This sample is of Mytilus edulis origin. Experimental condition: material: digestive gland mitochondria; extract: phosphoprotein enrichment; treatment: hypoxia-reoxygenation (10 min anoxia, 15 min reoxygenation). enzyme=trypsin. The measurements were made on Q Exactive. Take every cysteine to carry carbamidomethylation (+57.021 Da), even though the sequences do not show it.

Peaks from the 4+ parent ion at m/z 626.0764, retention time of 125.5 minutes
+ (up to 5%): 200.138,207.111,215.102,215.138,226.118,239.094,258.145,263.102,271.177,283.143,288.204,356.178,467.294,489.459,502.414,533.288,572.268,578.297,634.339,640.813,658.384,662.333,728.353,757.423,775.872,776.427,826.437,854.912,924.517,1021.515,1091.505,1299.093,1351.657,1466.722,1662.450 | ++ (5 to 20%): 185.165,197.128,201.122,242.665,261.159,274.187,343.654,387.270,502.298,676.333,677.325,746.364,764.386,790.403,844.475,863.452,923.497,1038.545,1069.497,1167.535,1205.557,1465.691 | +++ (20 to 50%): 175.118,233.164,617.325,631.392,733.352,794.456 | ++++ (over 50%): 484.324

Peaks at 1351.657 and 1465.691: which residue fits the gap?
With a residue mass of 114.043, asparagine (N) matches the gap of 114.034.

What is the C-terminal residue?
That is arginine (R).

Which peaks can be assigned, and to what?
y1 +R at 175.118 | y2 +L at 288.204 | y3 +V at 387.270 | y4 +P at 484.324 | y4^2 at 242.665 | y5 +F at 631.392 | y6 +Y at 794.456 | y7 +E at 923.497 | b2 +IF at 261.159 | b9 at 1167.535 | b10^2 +L at 640.813 | b11 +A at 1351.657 | b11^2 at 676.333 | b12 +N at 1465.691 | b12^2 at 733.352 | y2-17 at 271.177 | y4-17 at 467.294 | a2 at 233.164 | internal-PV at 197.128 | internal-FD at 263.102

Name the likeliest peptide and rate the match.
1) IFDKDDRYNLANIEYFPVLR [99%]

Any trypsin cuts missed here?
Yes, 2: after K4 and R7.

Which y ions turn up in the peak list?
y1, y2, y3, y4, y5, y6 and y7.